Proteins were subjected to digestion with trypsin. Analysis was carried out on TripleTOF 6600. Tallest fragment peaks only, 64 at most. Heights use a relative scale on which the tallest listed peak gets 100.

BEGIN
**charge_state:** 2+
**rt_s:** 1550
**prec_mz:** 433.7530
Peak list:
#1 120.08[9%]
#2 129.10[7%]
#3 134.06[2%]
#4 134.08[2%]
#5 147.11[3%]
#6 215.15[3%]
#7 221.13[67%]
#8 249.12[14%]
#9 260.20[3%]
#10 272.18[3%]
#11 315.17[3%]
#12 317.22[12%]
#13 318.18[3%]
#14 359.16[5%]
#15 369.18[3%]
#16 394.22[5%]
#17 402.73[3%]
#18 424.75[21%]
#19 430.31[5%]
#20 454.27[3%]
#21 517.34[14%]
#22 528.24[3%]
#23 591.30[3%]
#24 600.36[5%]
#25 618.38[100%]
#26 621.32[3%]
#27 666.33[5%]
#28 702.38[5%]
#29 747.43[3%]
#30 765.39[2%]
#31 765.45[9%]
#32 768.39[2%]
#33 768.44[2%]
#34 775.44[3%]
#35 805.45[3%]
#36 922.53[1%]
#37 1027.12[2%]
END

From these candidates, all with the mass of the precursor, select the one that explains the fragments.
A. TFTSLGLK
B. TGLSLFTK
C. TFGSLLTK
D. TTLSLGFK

A
The matched b and y ions number 6 for A, 1 for B, 3 for C and 1 for D.

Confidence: secure
Peak labels:
- y2, 260.20
- y3, 317.22
- y4, 430.31
- y5, 517.34
- y6, 618.38
- y7, 765.45
- b2, 249.12
- y1-18, 129.10
- b7-18, 702.38
- a2, 221.13
- precursor-18^2, 424.75
- F immonium, 120.08